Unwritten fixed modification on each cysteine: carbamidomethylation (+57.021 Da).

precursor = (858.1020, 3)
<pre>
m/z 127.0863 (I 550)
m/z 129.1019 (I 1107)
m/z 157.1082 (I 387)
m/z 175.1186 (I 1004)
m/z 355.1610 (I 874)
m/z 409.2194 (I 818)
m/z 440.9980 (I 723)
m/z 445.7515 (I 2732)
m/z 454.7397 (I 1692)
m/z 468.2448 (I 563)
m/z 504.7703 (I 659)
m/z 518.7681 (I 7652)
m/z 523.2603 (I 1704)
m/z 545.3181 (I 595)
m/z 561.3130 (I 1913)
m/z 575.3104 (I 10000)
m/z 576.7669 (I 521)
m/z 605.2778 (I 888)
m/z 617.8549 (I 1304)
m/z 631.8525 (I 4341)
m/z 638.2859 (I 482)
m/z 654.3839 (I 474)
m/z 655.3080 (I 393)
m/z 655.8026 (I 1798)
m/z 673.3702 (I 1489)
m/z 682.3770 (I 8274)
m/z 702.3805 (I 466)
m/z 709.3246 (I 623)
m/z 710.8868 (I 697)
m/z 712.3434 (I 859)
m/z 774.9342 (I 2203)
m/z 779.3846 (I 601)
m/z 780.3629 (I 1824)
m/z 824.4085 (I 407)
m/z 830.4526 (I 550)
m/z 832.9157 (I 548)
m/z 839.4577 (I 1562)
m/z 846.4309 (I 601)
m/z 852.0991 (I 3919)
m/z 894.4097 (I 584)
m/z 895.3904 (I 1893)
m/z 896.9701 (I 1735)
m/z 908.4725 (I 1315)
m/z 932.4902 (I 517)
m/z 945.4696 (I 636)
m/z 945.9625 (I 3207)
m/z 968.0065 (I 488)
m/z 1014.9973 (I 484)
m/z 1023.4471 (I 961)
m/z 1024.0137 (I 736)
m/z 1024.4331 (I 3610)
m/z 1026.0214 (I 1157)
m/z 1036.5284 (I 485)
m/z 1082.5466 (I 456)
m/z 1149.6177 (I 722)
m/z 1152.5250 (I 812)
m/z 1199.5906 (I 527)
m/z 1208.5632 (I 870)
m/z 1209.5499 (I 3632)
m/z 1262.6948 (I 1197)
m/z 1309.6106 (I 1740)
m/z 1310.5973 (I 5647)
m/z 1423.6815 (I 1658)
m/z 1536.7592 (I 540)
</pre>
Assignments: b9^2 575.31, b5 682.38, b8^2 518.77, y12 1310.60, b10^2 631.85, parent-H2O^3 852.10, y11 1209.55, y9 1024.43, y17^2 945.96, b13^2 774.93, y8 895.39, y7 780.36, y12^2 655.80, b15^2 896.97, y4 523.26, b7^2 454.74, y13 1423.68, b14^2 839.46, b11-H2O^2 673.37, b7 908.47, b10 1262.69, y1 175.12, y11^2 605.28, int. PEQ 355.16, y13^2 712.34, y3 409.22, y10 1152.53, b9 1149.62, b12^2 710.89, y6 709.32, b4 545.32, int. PEQL 468.24, b14-H2O^2 830.45, y15^2 832.92, y14 1536.76, b21^2 1199.59, y10^2 576.77, b16^2 932.49, b17^2 968.01, b8 1036.53, y5 638.29, a5 654.38, b12-NH3^2 702.38, b19^2 1082.55, y15-NH3^2 824.41, y1-H2O 157.11
Top hit: RQLFHPEQLITGKEDAAN[+0.9840]NYAR [very likely, 95%]
Modified residues: deamidation on N18
Formula: C112H174N34O36
Explained intensity: 83%
Order not shown by the fragments: R1-F4, P6-E7, Y20-A21

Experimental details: In terms of species, the sample is from Homo sapiens. The sample: clinical group: histologically normal; time: fetal; material: brain; extract: SDS-PAGE gel protein fractionation; method: gel fractionation, LTQ Orbitrap Velos; fraction: 16. The method of fragmentation was HCD.